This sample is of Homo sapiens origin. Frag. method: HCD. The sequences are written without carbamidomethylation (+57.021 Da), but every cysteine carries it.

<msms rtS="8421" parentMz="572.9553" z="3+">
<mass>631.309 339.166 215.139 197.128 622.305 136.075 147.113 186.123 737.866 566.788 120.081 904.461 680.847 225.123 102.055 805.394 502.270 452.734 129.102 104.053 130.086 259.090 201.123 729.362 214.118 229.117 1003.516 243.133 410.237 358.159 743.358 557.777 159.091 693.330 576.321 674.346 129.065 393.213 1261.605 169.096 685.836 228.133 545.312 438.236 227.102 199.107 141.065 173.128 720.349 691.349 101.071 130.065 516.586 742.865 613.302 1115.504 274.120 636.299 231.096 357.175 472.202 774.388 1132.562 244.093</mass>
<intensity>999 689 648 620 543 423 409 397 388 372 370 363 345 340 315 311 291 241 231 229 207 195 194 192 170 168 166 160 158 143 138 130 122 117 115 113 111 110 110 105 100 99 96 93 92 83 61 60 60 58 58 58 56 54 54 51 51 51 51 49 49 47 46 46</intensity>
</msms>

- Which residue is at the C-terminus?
  K (lysine).

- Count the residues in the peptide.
  Peptide length = 14 residues.

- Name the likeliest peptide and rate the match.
  #1 ELNVEEVVNDRSWK, firm

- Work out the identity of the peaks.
  y1 +K 147.113; y4 +RSW 576.321; y5 +D 691.349; y6 +N 805.394; y7 +V 904.461; y7(2+) 452.734; y8 +V 1003.516; y8(2+) 502.270; y9 +E 1132.562; y9(2+) 566.788; y10 +E 1261.605; y10(2+) 631.309; y11(2+) +V 680.847; y12(2+) +N 737.866; b2 +EL 243.133; b3 +N 357.175; y1-18 129.102; y1-17 130.086; y9-18(2+) 557.777; y10-18(2+) 622.305; b2-18 225.123; b3-18 339.166; b4-18 438.236; a1 102.055; a2 215.139; NV-28 internal 186.123; VE-28 internal 201.123; NV internal 214.118; LN internal 228.133; VE internal 229.117; EE-28 internal 231.096; EE internal 259.090; SW internal 274.120; VEE internal 358.159; NVEE internal 472.202; Imm-W 159.091

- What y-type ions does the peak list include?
  y1, y4, y5, y6, y7, y8, y9, y10, y11 and y12.

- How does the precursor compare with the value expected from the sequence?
  m/z (calc) = 572.9566; error = -2.2 ppm.

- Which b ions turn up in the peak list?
  b2 and b3.